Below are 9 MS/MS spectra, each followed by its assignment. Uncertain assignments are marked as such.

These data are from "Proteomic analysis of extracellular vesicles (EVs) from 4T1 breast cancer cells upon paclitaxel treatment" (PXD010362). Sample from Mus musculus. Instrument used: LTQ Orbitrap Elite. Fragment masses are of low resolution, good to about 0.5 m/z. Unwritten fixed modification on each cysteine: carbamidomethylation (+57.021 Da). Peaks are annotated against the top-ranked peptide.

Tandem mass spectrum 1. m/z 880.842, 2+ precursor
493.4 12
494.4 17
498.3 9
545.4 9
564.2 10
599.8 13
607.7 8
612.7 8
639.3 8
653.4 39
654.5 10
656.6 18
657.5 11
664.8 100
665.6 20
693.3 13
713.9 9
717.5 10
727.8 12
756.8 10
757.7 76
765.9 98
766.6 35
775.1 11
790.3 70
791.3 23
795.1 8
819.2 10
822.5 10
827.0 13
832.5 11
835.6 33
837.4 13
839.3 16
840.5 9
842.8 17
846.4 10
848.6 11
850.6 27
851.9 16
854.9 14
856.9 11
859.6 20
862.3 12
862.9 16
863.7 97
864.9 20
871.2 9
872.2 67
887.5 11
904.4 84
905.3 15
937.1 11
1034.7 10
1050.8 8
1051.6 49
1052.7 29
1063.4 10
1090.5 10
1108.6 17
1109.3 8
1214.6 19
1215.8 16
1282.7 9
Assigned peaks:
ion	m/z
y4+	493.4
y5+ +C	653.4
y6+ +H	790.3
y7+ +N	904.4
y8+ +F	1051.6
y9+ +Y	1214.6
y10++ +N	664.8
y12++ +SD	765.9
b9+	1108.6
y7-NH3+	887.5
b6-NH3+	693.3
b9-H2O+	1090.5
p-H2O++	872.2
y5+ isotope	654.5
y6+ isotope	791.3
y7+ isotope	905.3
y8+ isotope	1052.7
y9+ isotope	1215.8
Top candidate: TESDNYFNHCCGTR, probability 0.99
Formula: C70H101N23O27S2
Monoisotopic mass: 1759.6679 Da
Matched intensity: 48%
Bond coverage: 8 of 13
Species: Mus musculus

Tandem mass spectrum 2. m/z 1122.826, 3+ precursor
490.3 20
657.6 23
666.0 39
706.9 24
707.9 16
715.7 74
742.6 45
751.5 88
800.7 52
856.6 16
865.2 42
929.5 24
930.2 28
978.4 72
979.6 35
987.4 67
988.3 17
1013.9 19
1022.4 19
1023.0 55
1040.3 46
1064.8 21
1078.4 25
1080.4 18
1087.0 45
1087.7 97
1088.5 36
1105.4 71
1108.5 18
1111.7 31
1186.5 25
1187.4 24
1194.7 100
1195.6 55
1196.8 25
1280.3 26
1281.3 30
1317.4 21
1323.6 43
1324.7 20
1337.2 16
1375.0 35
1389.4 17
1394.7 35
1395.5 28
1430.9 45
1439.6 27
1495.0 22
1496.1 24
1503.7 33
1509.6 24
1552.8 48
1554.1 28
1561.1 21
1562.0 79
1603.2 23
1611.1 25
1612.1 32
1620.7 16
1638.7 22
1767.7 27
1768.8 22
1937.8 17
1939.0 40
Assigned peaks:
ion	m/z
y4+	490.3
y8+	978.4
y10+ +SE	1194.7
y11+ +E	1323.6
y12+ +A	1394.7
y13+ +D	1509.6
y14+ +E	1638.7
y15+ +E	1767.7
y17+ +AV	1937.8
y23++	1280.3
b11+	1080.4
b13++ +HL	666.0
b14++ +V	715.7
b16++ +AV	800.7
b17++ +E	865.2
b18++ +E	929.5
b19++ +D	987.4
b21++ +AE	1087.0
b25++	1317.4
b26++ +D	1375.0
b27++ +E	1439.6
b29++ +ED	1561.1
b30++ +V	1611.1
y14-H2O+	1620.7
y8+ isotope	979.6
y10+ isotope	1195.6
y11+ isotope	1324.7
y12+ isotope	1395.5
y15+ isotope	1768.8
Top candidate: CGSGPVHISGQHLVAVEEDAESEDEDEEDVK, probability 0.99
Formula: C137H212N38O59S
Monoisotopic mass: 3365.4478 Da
Matched intensity: 47%
Bond coverage: 16 of 30
Species: Mus musculus

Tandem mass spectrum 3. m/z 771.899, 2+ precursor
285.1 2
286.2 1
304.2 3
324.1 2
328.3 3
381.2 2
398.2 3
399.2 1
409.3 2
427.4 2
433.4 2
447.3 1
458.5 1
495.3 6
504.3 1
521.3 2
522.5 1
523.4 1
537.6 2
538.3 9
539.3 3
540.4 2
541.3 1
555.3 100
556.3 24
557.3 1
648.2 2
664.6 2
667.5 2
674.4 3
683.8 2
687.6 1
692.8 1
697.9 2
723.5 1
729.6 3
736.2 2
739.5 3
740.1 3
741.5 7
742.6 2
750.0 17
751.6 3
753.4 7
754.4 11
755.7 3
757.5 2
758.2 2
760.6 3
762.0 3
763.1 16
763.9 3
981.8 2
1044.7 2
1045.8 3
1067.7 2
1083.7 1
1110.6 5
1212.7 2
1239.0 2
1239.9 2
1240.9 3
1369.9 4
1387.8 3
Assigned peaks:
ion	m/z
y2+ +ER	304.2
y5+ +IEQ	674.4
y11+	1387.8
b4+	555.3
b4-NH3+	538.3
a3+	398.2
p-H2O++	763.1
b4-NH3+ isotope	539.3
b4+ isotope	556.3
Top candidate: [+42.0106]-IRNEKGEIEQER, probability 0.95
Formula: C63H107N21O24
Monoisotopic mass: 1541.7798 Da
Matched intensity: 51%
Bond coverage: 4 of 11

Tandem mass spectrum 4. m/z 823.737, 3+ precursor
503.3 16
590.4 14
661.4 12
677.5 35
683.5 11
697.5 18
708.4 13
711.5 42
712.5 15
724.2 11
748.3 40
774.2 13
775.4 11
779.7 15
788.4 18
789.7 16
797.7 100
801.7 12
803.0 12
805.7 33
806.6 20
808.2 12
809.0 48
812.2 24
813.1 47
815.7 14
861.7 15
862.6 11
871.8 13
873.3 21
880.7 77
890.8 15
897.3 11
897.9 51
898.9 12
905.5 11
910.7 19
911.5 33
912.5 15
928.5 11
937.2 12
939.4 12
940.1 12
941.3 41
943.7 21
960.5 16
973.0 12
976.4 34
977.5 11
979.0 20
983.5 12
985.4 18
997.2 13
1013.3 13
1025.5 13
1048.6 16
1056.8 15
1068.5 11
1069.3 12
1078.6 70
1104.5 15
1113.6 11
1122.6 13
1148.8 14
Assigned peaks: none
Top candidate: no confident match

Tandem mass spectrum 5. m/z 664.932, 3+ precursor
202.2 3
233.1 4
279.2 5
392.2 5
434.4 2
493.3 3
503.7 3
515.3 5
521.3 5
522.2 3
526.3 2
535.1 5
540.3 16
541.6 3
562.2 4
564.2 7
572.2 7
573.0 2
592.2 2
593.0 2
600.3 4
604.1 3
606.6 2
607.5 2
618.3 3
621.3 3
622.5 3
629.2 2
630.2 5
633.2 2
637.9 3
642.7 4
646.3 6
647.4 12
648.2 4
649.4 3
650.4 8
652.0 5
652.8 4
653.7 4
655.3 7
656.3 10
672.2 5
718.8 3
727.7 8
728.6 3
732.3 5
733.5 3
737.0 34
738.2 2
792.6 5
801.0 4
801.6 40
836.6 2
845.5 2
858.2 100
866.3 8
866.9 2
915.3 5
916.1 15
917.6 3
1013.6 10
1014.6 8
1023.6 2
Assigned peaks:
ion	m/z
y5+	562.2
y13++	737.0
y14++ +E	801.6
y15++ +L	858.2
b2+ +YD	279.2
b3+ +L	392.2
b4+ +E	521.3
b5+ +E	650.4
b15++	866.3
y13-H2O++	727.7
Top candidate: YDLEECTCASSDGKDDK, probability 0.99
Formula: C78H121N21O36S2
Monoisotopic mass: 1991.7725 Da
Matched intensity: 48%
Bond coverage: 6 of 16
Species: Mus musculus

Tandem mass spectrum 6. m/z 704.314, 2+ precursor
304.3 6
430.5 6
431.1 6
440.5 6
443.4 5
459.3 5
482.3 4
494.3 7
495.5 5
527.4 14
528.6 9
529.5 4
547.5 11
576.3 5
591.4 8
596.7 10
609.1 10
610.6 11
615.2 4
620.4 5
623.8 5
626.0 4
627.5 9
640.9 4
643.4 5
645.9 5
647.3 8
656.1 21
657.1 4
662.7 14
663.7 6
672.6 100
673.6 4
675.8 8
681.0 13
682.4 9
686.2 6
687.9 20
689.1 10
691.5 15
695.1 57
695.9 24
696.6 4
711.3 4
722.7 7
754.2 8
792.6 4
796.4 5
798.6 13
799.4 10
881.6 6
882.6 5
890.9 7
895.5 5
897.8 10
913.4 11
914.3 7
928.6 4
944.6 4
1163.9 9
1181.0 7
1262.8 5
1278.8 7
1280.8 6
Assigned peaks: none
Top candidate: no confident match

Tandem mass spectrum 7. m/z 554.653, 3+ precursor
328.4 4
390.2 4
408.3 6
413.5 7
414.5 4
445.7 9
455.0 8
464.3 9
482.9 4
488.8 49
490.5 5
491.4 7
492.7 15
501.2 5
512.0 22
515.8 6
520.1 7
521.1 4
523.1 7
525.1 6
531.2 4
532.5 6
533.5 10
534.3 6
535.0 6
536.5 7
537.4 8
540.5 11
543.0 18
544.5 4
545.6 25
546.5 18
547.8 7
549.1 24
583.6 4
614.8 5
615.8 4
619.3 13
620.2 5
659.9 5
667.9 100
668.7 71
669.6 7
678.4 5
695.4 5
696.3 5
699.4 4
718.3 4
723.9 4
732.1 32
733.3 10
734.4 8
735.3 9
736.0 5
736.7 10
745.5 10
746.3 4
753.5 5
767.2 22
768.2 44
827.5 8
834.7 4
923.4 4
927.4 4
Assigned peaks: none
Top candidate: unidentified

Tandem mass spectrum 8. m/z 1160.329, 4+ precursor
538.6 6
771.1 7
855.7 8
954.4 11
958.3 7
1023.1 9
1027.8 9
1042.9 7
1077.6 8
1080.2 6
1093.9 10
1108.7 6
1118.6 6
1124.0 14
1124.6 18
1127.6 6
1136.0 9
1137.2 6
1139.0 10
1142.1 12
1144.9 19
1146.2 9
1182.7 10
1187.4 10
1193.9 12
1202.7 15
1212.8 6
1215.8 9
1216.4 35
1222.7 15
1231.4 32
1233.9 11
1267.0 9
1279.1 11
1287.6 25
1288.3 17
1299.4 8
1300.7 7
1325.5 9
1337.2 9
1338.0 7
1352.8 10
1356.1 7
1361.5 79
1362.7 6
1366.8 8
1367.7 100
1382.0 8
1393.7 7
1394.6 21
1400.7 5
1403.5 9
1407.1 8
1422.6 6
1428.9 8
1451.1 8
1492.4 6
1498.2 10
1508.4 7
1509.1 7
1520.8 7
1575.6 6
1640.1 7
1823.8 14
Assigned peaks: none
Top candidate: unassigned

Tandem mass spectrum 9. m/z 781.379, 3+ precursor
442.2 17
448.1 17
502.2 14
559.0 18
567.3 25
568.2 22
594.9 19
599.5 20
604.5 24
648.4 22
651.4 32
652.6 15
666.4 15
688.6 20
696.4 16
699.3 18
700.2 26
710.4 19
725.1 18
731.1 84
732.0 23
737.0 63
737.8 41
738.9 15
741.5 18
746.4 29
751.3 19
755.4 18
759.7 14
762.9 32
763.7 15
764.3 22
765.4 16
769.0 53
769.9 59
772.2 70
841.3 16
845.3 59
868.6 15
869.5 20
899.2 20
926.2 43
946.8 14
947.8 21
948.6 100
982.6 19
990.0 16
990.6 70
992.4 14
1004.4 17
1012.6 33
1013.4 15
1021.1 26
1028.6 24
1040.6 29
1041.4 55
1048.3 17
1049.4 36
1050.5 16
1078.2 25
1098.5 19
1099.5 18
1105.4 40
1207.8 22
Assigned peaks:
ion	m/z
y4+	448.1
y9+	992.4
y10+ +G	1049.4
b4+	442.2
b7+ +VTL	755.4
b8+ +L	868.6
b9+ +C	1028.6
b18++	1012.6
b19++ +G	1041.4
b20++ +D	1098.5
y10+ isotope	1050.5
Top candidate: RGIDVTLLCQHGGLCVDEGDK, probability 0.99
Formula: C96H160N30O34S2
Monoisotopic mass: 2341.1155 Da
Matched intensity: 15%
Bond coverage: 10 of 20
Species: Mus musculus